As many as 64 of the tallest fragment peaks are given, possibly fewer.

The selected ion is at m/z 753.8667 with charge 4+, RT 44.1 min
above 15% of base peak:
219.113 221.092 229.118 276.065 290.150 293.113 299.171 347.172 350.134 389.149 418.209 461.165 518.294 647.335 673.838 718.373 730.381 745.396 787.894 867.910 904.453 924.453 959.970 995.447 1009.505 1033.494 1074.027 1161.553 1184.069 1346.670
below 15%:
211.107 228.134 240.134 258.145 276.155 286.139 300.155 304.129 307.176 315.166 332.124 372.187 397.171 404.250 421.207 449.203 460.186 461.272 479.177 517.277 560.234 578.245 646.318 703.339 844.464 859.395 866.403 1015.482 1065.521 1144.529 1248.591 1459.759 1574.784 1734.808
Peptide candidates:
1. AFAQVEGYEVALC[+57.0215]DIK[+57.0215]QEWAEGGKEK | 90%
Mods: carbamidomethylation on C13 and carbamidomethylation on K16
Chemical formula: C133H202N34O44S
Calculated monoisotopic mass: 3011.4335 Da
Matched intensity: 91%
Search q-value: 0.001
Observed mass: 3011.438 Da
Residues the ladder does not order: A1-F2, E25-K26
Labelled peaks:
mz,ion
211.107,int. VE-H2O
219.113,b2
221.092,int. GY
228.134,int. QV
229.118,int. VE
258.145,y2-H2O
276.065,int. C[+57.0215]D
276.155,y2
286.139,int. VEG
290.150,b3
293.113,int. YE
299.171,int. AQV
300.155,int. EVA
315.166,y6-H2O++
332.124,int. EGY-H2O
347.172,int. FAQ
350.134,int. EGY
372.187,int. EGGK
389.149,int. LC[+57.0215]D
404.250,y3
418.209,b4
449.203,int. VEGY
460.186,int. ALC[+57.0215]D
461.272,y4
479.177,int. EGYE
517.277,b5
518.294,y5
646.318,b6
647.335,y6
673.838,y11++
703.339,b7
718.373,y7
730.381,y12++
787.894,y13++
859.395,y14-NH3++
866.403,b8
867.910,y14++
904.453,y8
924.453,y15++
959.970,y16++
995.447,b9
1009.505,y17++
1015.482,y9-H2O
1033.494,y9
1065.521,y18-NH3++
1074.027,y18++
1144.529,y10-NH3
1161.553,y10
1184.069,y20++
1248.591,y21++
1346.670,y11
1459.759,y12
1574.784,y13
1734.808,y14

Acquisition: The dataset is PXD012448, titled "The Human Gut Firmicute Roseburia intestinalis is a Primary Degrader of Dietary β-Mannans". The origin of the sample is Roseburia intestinalis L1-82. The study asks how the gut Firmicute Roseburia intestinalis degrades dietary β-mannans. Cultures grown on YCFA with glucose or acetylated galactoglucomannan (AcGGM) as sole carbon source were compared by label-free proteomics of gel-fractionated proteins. Recorded for this sample: strain: L1-82; genome: PRJNA30005; medium: YCFA with 0.5% glucose; time: mid-exponential phase. Digestion: trypsin. Spectra from Q Exactive, fragmentation method HCD.